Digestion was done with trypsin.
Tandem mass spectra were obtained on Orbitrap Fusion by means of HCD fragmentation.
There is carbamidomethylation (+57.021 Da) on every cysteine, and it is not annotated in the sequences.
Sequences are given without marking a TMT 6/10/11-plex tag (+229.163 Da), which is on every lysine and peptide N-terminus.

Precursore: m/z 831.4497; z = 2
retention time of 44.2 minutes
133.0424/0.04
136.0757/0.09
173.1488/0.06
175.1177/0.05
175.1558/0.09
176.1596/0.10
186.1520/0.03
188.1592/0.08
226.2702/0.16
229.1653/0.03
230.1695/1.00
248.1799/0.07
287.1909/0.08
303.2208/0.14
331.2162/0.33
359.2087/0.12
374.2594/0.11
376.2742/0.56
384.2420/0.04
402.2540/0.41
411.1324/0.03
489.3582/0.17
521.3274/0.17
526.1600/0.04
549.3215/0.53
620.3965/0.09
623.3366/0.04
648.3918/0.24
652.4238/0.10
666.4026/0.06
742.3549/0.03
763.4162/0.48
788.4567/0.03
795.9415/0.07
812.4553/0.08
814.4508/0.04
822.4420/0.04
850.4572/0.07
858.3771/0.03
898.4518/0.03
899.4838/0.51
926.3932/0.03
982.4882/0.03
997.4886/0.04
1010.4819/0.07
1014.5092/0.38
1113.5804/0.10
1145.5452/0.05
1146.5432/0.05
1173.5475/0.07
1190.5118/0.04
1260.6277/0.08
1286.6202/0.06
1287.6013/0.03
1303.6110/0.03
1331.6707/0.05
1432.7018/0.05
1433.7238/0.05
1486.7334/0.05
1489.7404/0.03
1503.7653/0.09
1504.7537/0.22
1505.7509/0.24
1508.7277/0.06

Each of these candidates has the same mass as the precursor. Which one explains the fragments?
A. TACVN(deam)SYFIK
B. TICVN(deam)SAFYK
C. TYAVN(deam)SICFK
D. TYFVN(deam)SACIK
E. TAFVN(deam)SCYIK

Candidate E, TAFVN(deam)SCYIK. b and y ion matches: 8 for A, 4 for B, 4 for C, 6 for D and 18 for E.

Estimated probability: 99%
Annotation:
230.1695: tag ion
376.2742: y(1)
549.3215: b(3)
899.4838: y(5)
763.4162: b(5)
402.2540: b(2)
1014.5092: y(6)
331.2162: b(1)
648.3918: b(4)
521.3274: a(3)
489.3582: y(2)
303.2208: a(1)
374.2594: a(2)
1113.5804: y(7)
652.4238: y(3)
620.3965: a(4)
136.0757: imm(Y)
812.4553: y(4)
1260.6277: y(8)
1173.5475: b(8)
850.4572: b(6)
1010.4819: b(7)
1286.6202: b(9)
1146.5432: a(8) isotope
1145.5452: a(8)
1331.6707: y(9)
822.4420: parent-H2O++
997.4886: y(6)-NH3
384.2420: b(2)-H2O
133.0424: imm(C(cam))
526.1600: int N(deam)SCY
982.4882: a(7)
411.1324: int SCY